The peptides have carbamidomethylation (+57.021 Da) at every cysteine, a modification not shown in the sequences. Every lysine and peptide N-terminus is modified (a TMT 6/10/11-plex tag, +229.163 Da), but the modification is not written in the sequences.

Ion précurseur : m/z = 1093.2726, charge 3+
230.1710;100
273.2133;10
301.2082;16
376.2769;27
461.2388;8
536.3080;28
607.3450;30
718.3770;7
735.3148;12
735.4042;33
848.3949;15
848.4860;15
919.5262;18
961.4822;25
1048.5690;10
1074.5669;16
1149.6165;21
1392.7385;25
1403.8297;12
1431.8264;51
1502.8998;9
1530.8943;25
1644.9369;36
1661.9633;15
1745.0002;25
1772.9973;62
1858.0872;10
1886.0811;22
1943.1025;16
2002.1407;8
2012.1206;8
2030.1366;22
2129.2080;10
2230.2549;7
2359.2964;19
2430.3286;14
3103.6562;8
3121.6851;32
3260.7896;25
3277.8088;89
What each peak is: 230.1710 whole tag, 273.2133 a(1), 301.2082 b(1), 376.2769 y(1), 461.2388 b(2), 536.3080 y(2), 607.3450 y(3), 718.3770 y(4)-17, 735.3148 b(4), 735.4042 y(4), 848.3949 b(5), 848.4860 y(5), 919.5262 y(6), 961.4822 b(6), 1048.5690 y(7), 1074.5669 b(7), 1149.6165 y(8), 1392.7385 y(11), 1403.8297 a(8), 1431.8264 b(8), 1502.8998 a(9), 1530.8943 b(9), 1644.9369 b(10), 1745.0002 a(11), 1772.9973 b(11), 1858.0872 a(12), 1886.0811 b(12), 1943.1025 b(13), 2002.1407 a(14), 2012.1206 b(14)-18, 2030.1366 b(14), 2129.2080 b(15), 2230.2549 b(16), 2359.2964 b(17), 2430.3286 b(18), 3277.8088 p
Ranking:
  ACNCLLLKVNQIGSVTEAIQACK	0.99
Mods: only the fixed ones
Precursor mass error: -0.2 ppm
Share of listed intensity explained: 92%
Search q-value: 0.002
Source protein: Gamma-enolase (ENO2, P09104)
Position in protein: 336-358
Protein's organism: Homo sapiens
Precursor neutral mass: 3276.796 Da
Order not shown by the fragments: N3-C4

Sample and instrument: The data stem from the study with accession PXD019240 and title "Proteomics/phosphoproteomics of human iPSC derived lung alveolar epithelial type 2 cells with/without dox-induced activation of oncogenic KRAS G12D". The sample originates from Homo sapiens. Digested with trypsin. Measured on Q Exactive HF-X. These are deconvoluted peaks, so an ion of higher charge, the precursor included, can appear at its 1+ m/z.